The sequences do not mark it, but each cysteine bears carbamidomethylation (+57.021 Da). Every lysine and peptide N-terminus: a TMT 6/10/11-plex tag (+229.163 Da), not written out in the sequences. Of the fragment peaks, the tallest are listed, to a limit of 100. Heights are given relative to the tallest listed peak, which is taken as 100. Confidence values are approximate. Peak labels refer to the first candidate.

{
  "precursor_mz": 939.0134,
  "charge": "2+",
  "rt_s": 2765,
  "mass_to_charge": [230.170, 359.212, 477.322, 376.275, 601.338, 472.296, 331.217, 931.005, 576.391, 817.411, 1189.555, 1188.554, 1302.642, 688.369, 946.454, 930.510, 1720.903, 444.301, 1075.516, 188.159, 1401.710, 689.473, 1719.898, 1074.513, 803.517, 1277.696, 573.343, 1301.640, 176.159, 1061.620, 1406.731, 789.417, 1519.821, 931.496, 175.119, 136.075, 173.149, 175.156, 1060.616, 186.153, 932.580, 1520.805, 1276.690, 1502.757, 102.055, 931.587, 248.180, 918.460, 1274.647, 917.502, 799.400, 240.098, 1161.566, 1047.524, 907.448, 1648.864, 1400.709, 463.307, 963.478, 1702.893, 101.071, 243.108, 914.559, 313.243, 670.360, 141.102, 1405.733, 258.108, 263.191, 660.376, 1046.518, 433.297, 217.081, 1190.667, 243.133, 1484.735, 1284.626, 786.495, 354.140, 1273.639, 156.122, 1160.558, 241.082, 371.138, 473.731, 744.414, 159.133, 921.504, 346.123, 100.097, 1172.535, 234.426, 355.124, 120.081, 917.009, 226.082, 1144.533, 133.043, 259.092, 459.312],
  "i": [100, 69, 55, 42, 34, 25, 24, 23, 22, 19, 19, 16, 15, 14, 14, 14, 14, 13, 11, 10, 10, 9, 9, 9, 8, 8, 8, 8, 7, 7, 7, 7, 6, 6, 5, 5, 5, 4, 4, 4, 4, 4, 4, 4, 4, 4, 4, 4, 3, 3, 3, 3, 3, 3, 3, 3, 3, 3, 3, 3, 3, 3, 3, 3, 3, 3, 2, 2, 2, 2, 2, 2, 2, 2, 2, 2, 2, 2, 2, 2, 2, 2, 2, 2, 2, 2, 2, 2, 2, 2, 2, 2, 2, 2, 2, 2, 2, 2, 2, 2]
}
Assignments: imm Q at 101.071; imm E at 102.055; internal ES at 217.081; tag ion at 230.170; internal EQ-H2O at 240.098; internal EE-H2O at 241.082; internal QN at 243.108; internal IE at 243.133; internal EQ at 258.108; internal EE at 259.092; a1 at 331.217; internal ESE at 346.123; b1 at 359.212; y1 at 376.275; a2 at 444.301; y2-H2O at 459.312; b2 at 472.296; y2 at 477.322; a3 at 573.343; y3 at 576.391; b3 at 601.338; a4 at 660.376; b4-H2O at 670.360; b4 at 688.369; y4 at 689.473; y5-NH3 at 786.495; a5 at 789.417; b5-H2O at 799.400; y5 at 803.517; b5 at 817.411; a6 at 918.460; p-NH3++ at 930.510; p-NH3++ 13C at 931.005; b6 at 946.454; a7 at 1046.518; y7 at 1060.616; b7 at 1074.513; b7 13C at 1075.516; a8 at 1160.558; b8 at 1188.554; b8 13C at 1189.555; a9 at 1273.639; y9 at 1276.690; b9 at 1301.640; b10 at 1400.709; y10 at 1405.733; b11-NH3 at 1484.735
Possible sequences:
- EIESEEQNLVTK (0.99)
Elemental formula: C75[13C]8H139N17[15N]2O29; Error: -3.9 ppm; Intensity explained: 75%; Cleavages seen: 11 of 11; Protein: Delta(14)-sterol reductase LBR (Lbr, Q3U9G9); Protein positions: 189-200; Protein's organism: Mus musculus; Observed mass: 1876.012 Da

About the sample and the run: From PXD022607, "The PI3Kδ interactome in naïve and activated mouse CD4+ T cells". This one is from Mus musculus. Sample details: material: CD4+ T cell blasts; extract: streptavidin affinity purification; mixed: p110δ-AviTag vs control pull-down, unstimulated vs TCR-stimulated. Digestion of the proteins employed trypsin. Acquisition details: instrument Q Exactive Plus, fragmentation HCD.